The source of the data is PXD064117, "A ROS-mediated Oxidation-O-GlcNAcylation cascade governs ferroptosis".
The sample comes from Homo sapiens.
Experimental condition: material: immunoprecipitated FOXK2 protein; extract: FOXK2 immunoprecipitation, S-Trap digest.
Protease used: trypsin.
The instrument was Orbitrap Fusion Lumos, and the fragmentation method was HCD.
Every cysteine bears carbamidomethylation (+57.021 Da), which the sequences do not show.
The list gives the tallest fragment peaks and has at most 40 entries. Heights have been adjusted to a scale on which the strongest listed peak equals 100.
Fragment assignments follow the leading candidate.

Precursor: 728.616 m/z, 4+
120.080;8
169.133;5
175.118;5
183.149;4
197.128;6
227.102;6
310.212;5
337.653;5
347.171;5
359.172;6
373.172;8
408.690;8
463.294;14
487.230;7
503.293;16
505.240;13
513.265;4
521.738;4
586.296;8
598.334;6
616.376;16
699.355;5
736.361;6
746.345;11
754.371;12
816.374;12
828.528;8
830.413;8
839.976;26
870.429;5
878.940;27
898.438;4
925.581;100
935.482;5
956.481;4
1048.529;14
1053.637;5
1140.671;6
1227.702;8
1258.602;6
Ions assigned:
175.118: y1
598.334: y4
898.438: y8
830.413: y15(2+)
878.940: y16(2+)
586.296: y16(3+)
935.482: y17(2+)
1048.529: y19(2+)
699.355: y19(3+)
337.653: b9(2+)
373.172: b10(2+)
816.374: b11
408.690: b11(2+)
521.738: b13(2+)
870.429: y16-17(2+)
120.080: imm F
Matches:
1) PPGGGGHGGAAPELPPAQPRPDAGGDFYLR, fairly high
Chemical formula: C129H191N39O39; Theoretical neutral mass: 2910.4161 Da; Share of listed intensity explained: 30%; Taxon: Homo sapiens; Precursor neutral mass: 2910.435 Da; Termini: one end was not made by the enzyme